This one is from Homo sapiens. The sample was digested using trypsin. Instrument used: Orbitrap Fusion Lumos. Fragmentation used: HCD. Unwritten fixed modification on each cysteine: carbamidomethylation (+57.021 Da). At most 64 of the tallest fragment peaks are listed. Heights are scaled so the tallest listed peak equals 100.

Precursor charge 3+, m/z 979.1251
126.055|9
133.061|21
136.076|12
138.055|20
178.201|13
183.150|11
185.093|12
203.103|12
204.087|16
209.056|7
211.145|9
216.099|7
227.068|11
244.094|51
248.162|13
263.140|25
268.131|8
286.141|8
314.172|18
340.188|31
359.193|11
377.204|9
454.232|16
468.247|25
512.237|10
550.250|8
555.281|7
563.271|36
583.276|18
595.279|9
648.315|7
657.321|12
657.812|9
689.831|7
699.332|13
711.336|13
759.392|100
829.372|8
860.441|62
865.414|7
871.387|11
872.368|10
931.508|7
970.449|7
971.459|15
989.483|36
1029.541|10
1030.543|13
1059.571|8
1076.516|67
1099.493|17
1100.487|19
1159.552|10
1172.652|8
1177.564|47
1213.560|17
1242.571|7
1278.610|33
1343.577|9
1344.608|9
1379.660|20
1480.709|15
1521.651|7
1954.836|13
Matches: {"DQPLEQSNSDVEITTTTSETPVGEETK": 0.99}
Modifications: none; Molecular formula: C120H195N31O54; Theoretical neutral mass: 2934.3466 Da; Error: +2.4 ppm; Intensity explained: 64%; Source protein: Histone-lysine N-methyltransferase SETD5 (SETD5, Q9C0A6); Measured neutral mass: 2934.353 Da
Peak labels:
m/z 759.392: y7
m/z 1076.516: y10
m/z 860.441: y8
m/z 244.094: b2
m/z 1177.564: y11
m/z 989.483: y9
m/z 563.271: y5
m/z 1278.610: y12
m/z 340.188: internal-PLE
m/z 468.247: internal-QPLE
m/z 1379.660: y13
m/z 583.276: b5
m/z 454.232: b4
m/z 1480.709: y14
m/z 711.336: b6
m/z 248.162: y2
m/z 185.093: internal-TT-H2O
m/z 203.103: internal-TT
m/z 227.068: b2-NH3
m/z 183.150: internal-PL-CO
m/z 359.193: y3-H2O
m/z 512.237: internal-PVGEE
m/z 1159.552: y11-H2O
m/z 211.145: internal-PL
m/z 377.204: y3
m/z 268.131: internal-VGE-H2O
m/z 286.141: internal-VGE
m/z 555.281: a5
m/z 216.099: a2